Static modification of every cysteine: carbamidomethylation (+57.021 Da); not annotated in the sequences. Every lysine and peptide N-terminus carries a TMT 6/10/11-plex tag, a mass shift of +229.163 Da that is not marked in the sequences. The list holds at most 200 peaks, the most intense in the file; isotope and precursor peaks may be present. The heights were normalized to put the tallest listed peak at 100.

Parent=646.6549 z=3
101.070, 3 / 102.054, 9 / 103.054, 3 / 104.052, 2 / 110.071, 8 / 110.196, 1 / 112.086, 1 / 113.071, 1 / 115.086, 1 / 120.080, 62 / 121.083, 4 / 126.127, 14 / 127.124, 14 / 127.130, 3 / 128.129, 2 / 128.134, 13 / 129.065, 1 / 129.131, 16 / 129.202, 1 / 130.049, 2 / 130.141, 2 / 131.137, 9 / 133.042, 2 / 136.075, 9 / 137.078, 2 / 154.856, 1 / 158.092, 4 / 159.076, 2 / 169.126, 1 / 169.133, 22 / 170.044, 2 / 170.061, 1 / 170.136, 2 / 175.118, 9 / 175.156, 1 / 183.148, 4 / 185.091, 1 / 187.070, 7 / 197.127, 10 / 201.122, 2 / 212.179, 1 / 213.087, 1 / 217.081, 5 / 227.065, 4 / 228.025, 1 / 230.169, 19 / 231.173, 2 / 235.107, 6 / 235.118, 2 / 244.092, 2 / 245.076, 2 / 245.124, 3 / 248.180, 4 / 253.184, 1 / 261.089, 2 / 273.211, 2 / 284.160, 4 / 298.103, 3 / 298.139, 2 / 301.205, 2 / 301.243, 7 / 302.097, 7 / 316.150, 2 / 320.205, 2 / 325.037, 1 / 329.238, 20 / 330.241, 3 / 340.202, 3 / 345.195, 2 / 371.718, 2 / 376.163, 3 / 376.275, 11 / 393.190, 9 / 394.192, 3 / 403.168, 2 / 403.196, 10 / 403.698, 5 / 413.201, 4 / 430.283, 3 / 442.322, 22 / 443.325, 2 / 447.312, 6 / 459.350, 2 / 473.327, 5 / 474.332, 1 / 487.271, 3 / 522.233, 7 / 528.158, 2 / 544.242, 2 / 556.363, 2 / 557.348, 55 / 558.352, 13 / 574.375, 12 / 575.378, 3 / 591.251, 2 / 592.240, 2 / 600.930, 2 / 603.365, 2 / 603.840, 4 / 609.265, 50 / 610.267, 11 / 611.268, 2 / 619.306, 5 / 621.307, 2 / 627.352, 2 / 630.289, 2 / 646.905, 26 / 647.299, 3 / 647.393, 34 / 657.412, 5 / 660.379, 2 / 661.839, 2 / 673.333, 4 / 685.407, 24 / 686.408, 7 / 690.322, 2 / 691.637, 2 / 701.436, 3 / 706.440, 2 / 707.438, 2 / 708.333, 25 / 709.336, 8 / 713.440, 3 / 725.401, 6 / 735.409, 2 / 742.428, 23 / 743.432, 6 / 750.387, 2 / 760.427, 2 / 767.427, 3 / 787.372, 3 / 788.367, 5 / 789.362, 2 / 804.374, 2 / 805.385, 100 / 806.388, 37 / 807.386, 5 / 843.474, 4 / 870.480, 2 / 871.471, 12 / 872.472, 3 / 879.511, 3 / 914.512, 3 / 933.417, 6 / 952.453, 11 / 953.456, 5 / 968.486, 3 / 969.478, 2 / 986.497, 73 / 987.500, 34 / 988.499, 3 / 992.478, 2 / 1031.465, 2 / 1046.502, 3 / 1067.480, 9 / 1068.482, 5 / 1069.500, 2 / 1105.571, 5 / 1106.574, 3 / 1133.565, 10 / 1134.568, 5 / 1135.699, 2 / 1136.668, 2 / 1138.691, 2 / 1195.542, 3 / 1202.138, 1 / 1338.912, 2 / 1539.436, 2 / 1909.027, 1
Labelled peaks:
| m/z | ion |
|---|---|
| 175.12 | y1 +R |
| 393.19 | y3 +MS |
| 522.23 | y4 +E |
| 609.27 | y5 +S |
| 708.33 | y6 +V |
| 805.39 | y7 +P |
| 403.20 | y7^2 |
| 952.45 | y8 +F |
| 1067.48 | y9 +D |
| 329.24 | b1 +V |
| 442.32 | b2 +L |
| 557.35 | b3 +D |
| 685.41 | b4 +Q |
| 742.43 | b5 +G |
| 871.47 | b6 +E |
| 986.50 | b7 +D |
| 1133.57 | b8 +F |
| 158.09 | y1-17 |
| 245.12 | y2-17 |
| 376.16 | y3-17 |
| 591.25 | y5-18 |
| 592.24 | y5-17 |
| 690.32 | y6-18 |
| 787.37 | y7-18 |
| 725.40 | b5-17 |
| 968.49 | b7-18 |
| 969.48 | b7-17 |
| 301.24 | a1 |
| 657.41 | a4 |
| 843.47 | a6 |
| 1105.57 | a8 |
| 159.08 | internal GE-28 |
| 169.13 | internal PV-28 |
| 187.07 | internal GE |
| 197.13 | internal PV |
| 217.08 | internal SE |
| 227.07 | internal ED-18 |
| 244.09 | internal DQ |
| 245.08 | internal ED |
| 261.09 | internal EM |
| 284.16 | internal PVS |
| 298.14 | internal VSE-18 |
| 302.10 | internal GED |
| 316.15 | internal VSE |
| 413.20 | internal PVSE |
| 544.24 | internal PVSEM |
| 101.07 | Imm-Q |
| 102.05 | Imm-E |
| 104.05 | Imm-M |
| 112.09 | Imm-R-17 |
| 120.08 | Imm-F |
| 230.17 | cleaved tag |
| 126.13 | reporter |
| 127.12 | reporter |
| 127.13 | reporter |
| 128.13 | reporter |
| 128.13 | reporter |
| 129.13 | reporter |
| 130.14 | reporter |
| 131.14 | reporter |
| 121.08 | Imm-F+i |
| 170.14 | internal PV-28+i |
| 231.17 | cleaved tag+i |
| 330.24 | b1+i |
| 394.19 | y3+i |
| 403.70 | y7^2+i |
| 443.33 | b2+i |
| 558.35 | b3+i |
| 610.27 | y5+i |
| 611.27 | y5+2i |
| 686.41 | b4+i |
| 709.34 | y6+i |
| 743.43 | b5+i |
| 806.39 | y7+i |
| 807.39 | y7+2i |
| 872.47 | b6+i |
| 953.46 | y8+i |
| 987.50 | b7+i |
| 988.50 | b7+2i |
| 1068.48 | y9+i |
| 1069.50 | y9+2i |
| 1106.57 | a8+i |
| 1134.57 | b8+i |
Candidates:
1. VLDQGEDFPVSEMSR, probability 99%
Mods: only the fixed ones; Bond coverage: 13 of 14; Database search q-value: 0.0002; Protein: Endoplasmic reticulum resident protein 29 (ERP29, A0ABI8AEB0); Protein positions: 209-223; Order not fixed by the main ion series: M13-S14

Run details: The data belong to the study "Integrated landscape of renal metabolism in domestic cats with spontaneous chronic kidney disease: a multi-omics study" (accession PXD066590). The sample was sourced from Felis catus. Experimental condition: material: kidney cortex. Digested with trypsin. The experiment used Orbitrap Fusion Lumos as its mass spectrometer.